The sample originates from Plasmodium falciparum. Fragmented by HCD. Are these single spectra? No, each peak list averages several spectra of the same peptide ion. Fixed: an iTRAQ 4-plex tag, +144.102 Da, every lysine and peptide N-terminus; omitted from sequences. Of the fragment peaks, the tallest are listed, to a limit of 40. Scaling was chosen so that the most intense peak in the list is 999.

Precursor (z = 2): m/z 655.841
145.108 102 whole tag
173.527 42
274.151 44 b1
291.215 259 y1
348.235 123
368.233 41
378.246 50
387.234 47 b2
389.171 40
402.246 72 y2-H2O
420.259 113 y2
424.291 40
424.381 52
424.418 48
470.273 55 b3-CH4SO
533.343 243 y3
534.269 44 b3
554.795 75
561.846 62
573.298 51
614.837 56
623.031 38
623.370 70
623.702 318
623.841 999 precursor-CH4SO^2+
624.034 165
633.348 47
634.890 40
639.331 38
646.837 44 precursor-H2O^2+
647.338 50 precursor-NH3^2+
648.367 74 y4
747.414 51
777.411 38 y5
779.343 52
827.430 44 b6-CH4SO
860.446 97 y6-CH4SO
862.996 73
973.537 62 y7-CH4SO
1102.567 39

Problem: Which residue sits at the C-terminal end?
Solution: Lysine, i.e. K.

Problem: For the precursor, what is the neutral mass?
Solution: 1309.667 Da = 2 × (m/z − 1.00728).

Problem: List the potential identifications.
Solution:
1) EIM(+15.99)EDLEK (almost certain)